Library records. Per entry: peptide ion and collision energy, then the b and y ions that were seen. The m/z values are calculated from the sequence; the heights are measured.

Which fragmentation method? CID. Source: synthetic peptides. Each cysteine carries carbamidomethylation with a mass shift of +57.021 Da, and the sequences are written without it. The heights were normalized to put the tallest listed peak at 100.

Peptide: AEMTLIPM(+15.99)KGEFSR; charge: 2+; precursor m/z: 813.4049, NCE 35
332.127 1 b3+
409.219 4 y3+
433.175 3 b4+
484.237 6 y8++
544.778 3 b10++
546.259 12 b5+
595.283 7 y5+
597.321 1 y10++
647.845 4 y11++
659.343 8 b6+
682.833 1 b12++
713.365 17 y12++
723.378 3 y6+
777.886 1 y13++
903.431 36 b8+
967.467 100 y8+
1080.551 17 y9+
1193.635 3 y10+
1217.590 3 b11+
1364.659 3 b12+

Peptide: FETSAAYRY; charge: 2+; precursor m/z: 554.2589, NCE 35
182.081 13 y1+
277.118 50 b2+
338.182 13 y2+
378.166 17 b3+
416.203 7 y7++
463.722 53 b8++
465.198 7 b4+
501.246 33 y3+
536.235 63 b5+
572.283 57 y4+
607.272 10 b6+
643.320 27 y5+
730.352 27 y6+
770.336 7 b7+
831.400 100 y7+
926.437 20 b8+

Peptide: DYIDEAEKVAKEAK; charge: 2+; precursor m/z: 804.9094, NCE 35
279.098 16 b2+
347.193 10 y3+
392.182 6 b3+
475.287 12 y4+
487.287 2 y9++
507.209 7 b4+
546.325 23 y5+
551.809 15 y10++
609.322 17 y11++
631.817 1 b11++
636.251 6 b5+
645.393 24 y6+
665.864 39 y12++
696.338 18 b12++
707.288 10 b6+
731.857 16 b13++
747.396 100 y13++
773.488 43 y7+
836.331 13 b7+
902.531 23 y8+
964.426 5 b8+
973.568 35 y9+
1063.494 29 b9+
1102.610 24 y10+
1134.531 28 b10+
1217.637 34 y11+
1262.626 11 b11+
1330.721 5 y12+
1391.669 18 b12+
1462.706 9 b13+

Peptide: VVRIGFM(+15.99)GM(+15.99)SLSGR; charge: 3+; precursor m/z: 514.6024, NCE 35
175.119 4 y1+
199.144 9 b2+
216.632 2 y4++
232.140 7 y2+
234.668 2 b4++
260.148 3 y5++
263.179 1 b5++
319.172 27 y3+
333.666 4 y6++
336.713 2 b6++
355.245 28 b3+
362.176 7 y7++
410.231 27 b7++
432.257 22 y4+
435.694 15 y8++
438.742 12 b8++
468.329 12 b4+
509.228 30 y9++
519.289 13 y5+
525.351 8 b5+
537.739 11 y10++
555.775 17 b10++
594.281 22 y11++
612.317 18 b11++
655.833 12 b12++
666.324 12 y6+
672.419 100 b6+
684.344 4 b13++
721.866 14 y13++
723.345 26 y7+
819.455 11 b7+
870.381 1 y8+
876.476 6 b8+
1023.511 1 b9+

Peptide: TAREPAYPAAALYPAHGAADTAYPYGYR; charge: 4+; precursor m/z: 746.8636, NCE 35
328.164 17 y5++
395.204 7 y3+
409.695 15 y6++
443.725 9 b8++
479.243 9 b9++
495.738 2 y8++
514.762 22 b10++
537.251 2 y15+++
550.280 43 b11++
553.251 2 y9++
558.267 9 y4+
579.962 4 b17+++
603.641 2 b18+++
606.822 50 b12++
626.326 4 b6+
627.320 6 b19+++
652.799 4 y12++
652.979 2 y18+++
655.320 100 y5+
665.662 9 b20+++
676.659 4 y19+++
688.354 39 b13++
699.345 69 b21+++
700.338 15 y20+++
721.328 9 y13++
723.024 41 b22+++
732.688 54 y21+++
736.880 6 b14++
772.399 7 b15++
777.378 19 b23+++
787.043 7 y22+++
789.389 26 b7+
805.373 24 y15++
810.722 4 y23+++
818.383 61 y6+
843.073 4 y24+++
864.084 4 b25+++
869.439 4 b17++
883.091 4 b26+++
886.905 54 y16++
889.420 13 y7+
904.958 15 b18++
937.445 6 b27+++
938.121 4 y26+++
940.476 11 b19++
943.447 26 y17++
957.479 9 b9+
961.800 4 y27+++
978.966 19 y18++
990.468 4 y8+
997.990 7 b20++
1014.484 15 y19++
1028.516 4 b10+
1048.513 11 b21++
1050.003 9 y20++
1084.032 80 b22++
1098.529 6 y21++
1099.553 4 b11+
1165.564 19 b23++

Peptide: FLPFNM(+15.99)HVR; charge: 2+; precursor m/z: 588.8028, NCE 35
261.160 2 b2+
458.727 100 y7++
515.269 2 y8++
558.282 2 y4+
672.325 2 y5+
819.393 1 y6+
916.446 13 y7+
1002.487 1 b8+

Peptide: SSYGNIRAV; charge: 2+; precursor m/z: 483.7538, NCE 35
175.071 7 b2+
189.123 6 y2+
338.135 3 b3+
345.224 27 y3+
389.696 1 b7++
395.156 5 b4+
396.722 100 y7++
425.214 11 b8++
440.238 5 y8++
458.309 16 y4+
509.199 4 b5+
572.352 13 y5+
622.283 7 b6+
629.373 43 y6+
778.384 11 b7+
792.436 29 y7+
849.421 5 b8+

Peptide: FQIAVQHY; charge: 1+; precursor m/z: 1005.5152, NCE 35
319.140 16 y2+
389.218 8 b3+
447.199 18 y3+
460.255 8 b4+
546.267 16 y4+
559.324 17 b5+
617.304 24 y5+
687.382 18 b6+
730.388 28 y6+
824.441 100 b7+

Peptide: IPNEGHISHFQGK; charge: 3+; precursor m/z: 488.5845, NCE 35
211.144 1 b2+
308.664 1 y5++
352.180 1 y6++
381.201 1 b7++
408.722 2 y7++
424.717 2 b8++
454.230 1 b4+
477.251 2 y8++
479.261 5 y4+
505.762 5 y9++
570.283 4 y10++
616.320 2 y5+
627.305 31 y11++
648.310 4 b6+
675.831 100 y12++
703.352 5 y6+

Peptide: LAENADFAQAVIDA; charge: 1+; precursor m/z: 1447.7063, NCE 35
499.251 1 b5+
614.278 2 b6+
616.330 2 y6+
687.367 2 y7+
761.346 4 b7+
832.384 12 b8+
834.436 2 y8+
949.463 2 y9+
960.442 20 b9+
1020.500 2 y10+
1031.479 50 b10+
1130.548 100 b11+
1134.543 2 y11+
1243.632 94 b12+
1263.585 3 y12+
1334.622 4 y13+
1358.659 72 b13+

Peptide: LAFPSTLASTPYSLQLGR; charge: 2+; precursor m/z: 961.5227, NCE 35
332.197 1 b3+
345.224 2 y3+
473.283 7 y4+
516.282 1 b5+
586.367 5 y5+
617.329 6 b6+
673.399 5 y6+
730.413 12 b7+
795.928 100 y15++
801.451 14 b8+
836.462 2 y7+
869.462 53 y16++
888.483 7 b9+
933.515 82 y8+
989.530 8 b10+
1034.563 26 y9+
1086.583 5 b11+
1121.595 35 y10+
1192.632 35 y11+
1249.646 4 b12+
1305.716 9 y12+
1406.764 3 y13+
1449.762 2 b14+
1577.821 1 b15+
1590.849 4 y15+
1690.905 2 b16+

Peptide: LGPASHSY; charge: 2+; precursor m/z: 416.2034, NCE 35
171.113 4 b2+
182.081 2 y1+
269.113 2 y2+
331.151 100 y6++
339.203 2 b4+
359.661 4 y7++
406.172 1 y3+
493.204 4 y4+
564.241 2 y5+
661.294 10 y6+
718.315 6 y7+

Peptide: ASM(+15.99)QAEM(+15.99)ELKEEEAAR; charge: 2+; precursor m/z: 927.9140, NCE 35
446.236 25 y4+
575.278 50 y5+
704.321 100 y6+
832.416 75 y7+
910.328 50 b8+
945.500 50 y8+
1074.543 25 y9+
1221.578 50 y10+
1350.621 50 y11+
1421.658 25 y12+

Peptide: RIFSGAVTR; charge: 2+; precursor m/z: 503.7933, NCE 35
175.119 56 y1+
252.650 11 b4++
270.192 4 b2+
276.167 6 y2+
316.679 3 b6++
375.235 3 y3+
416.737 30 b8++
446.272 7 y4+
561.314 9 b5+
590.326 23 y6+
632.352 49 b6+
731.420 100 b7+
737.394 84 y7+
832.468 62 b8+
850.478 93 y8+